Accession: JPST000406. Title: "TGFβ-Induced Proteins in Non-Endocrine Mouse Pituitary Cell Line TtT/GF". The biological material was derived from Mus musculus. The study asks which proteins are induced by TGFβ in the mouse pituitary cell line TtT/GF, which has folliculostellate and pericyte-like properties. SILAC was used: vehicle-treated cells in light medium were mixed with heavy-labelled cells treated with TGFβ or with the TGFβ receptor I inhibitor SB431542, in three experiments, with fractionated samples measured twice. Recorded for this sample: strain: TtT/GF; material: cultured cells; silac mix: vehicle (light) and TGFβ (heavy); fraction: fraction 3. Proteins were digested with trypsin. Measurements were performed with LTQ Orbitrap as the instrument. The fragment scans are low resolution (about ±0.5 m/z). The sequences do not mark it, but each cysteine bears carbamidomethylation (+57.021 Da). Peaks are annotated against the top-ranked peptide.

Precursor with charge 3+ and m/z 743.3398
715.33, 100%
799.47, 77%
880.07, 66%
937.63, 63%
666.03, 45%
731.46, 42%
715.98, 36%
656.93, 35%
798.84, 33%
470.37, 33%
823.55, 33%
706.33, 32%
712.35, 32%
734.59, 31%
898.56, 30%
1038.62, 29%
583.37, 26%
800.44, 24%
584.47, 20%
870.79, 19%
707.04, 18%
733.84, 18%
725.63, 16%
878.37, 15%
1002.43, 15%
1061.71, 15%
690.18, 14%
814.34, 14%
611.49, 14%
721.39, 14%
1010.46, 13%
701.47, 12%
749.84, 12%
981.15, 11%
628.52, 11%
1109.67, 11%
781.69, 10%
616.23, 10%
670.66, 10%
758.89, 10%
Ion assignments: 470.37 is y4 | 583.37 is y5 | 712.35 is y6 | 799.47 is y7 | 898.56 is y8 | 1061.71 is y9 | 611.49 is y10 2+ | 878.37 is b9 | 666.03 is b12 2+ | 715.33 is b13 2+ | 758.89 is b14 2+ | 823.55 is b15 2+ | 880.07 is b16 2+ | 937.63 is b17 2+ | 981.15 is b18 2+ | 1038.62 is b19 2+ | 656.93 is b12-H2O 2+ | 731.46 is b8-H2O or y12-H2O 2+ | 800.44 is y7 M+1
Candidate: VHTPSGAVEECYVSELDSDK[+6.0201] (prob. 99%)
Formula: C87[13C]6H144N24O37S
Theoretical neutral mass: 2227.0046 Da
Explained intensity: 66%
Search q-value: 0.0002
Organism: Mus musculus